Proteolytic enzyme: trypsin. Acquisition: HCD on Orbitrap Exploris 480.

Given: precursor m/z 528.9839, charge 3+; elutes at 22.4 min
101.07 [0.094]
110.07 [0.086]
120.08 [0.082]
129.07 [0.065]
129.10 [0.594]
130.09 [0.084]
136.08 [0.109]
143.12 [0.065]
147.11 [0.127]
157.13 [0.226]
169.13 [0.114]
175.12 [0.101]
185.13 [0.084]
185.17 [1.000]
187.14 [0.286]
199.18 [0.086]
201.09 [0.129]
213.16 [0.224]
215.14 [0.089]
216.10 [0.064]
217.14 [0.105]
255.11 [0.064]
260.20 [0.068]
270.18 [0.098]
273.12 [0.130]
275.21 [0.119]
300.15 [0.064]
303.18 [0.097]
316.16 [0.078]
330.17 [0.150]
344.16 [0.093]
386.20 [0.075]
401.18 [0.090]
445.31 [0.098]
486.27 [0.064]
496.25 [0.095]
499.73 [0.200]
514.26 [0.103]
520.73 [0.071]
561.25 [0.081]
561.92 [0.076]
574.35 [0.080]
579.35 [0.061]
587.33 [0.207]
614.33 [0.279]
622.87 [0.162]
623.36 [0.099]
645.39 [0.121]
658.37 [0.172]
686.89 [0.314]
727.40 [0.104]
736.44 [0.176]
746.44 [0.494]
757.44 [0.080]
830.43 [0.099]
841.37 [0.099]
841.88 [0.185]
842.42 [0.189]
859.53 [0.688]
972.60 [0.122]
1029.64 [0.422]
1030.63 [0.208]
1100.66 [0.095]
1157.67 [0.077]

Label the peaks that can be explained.
147.11 = y_1+, 275.21 = y_2+, 445.31 = y_4+, 574.35 = y_5+, 645.39 = y_6+, 746.44 = y_7+, 859.53 = y_8+, 972.60 = y_9+, 1029.64 = y_10+, 1100.66 = y_11+, 1157.67 = y_12+, 579.35 = y_12++, 622.87 = y_13++, 658.37 = y_14++, 686.89 = y_15++, 736.44 = y_16++, 213.16 = b_2+, 270.18 = b_3+, 129.10 = y_1-H2O+, 130.09 = y_1-NH3+, 185.17 = a_2+, 101.07 = int GA-CO, 129.07 = int GA, 187.14 = int IT-CO, 201.09 = int AE, 215.14 = int IT, 216.10 = int GAS, 273.12 = int GASG, 300.15 = int EGI

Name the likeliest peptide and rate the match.
LVGASGAGIITAEGIKK
Estimated probability: 99%

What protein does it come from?
Histidine kinase (GFC01_16370, A0A6N7IV81, Desulfofundulus thermobenzoicus), residues 60 to 76.

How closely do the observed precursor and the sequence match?
The expected m/z is 528.9822, making the error +3.3 ppm.

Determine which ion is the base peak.
m/z 185.17 is assigned as a_2+, that is, the first 2 residues (LV), charge 1+, minus CO.

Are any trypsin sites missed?
It contains 1, located after K16.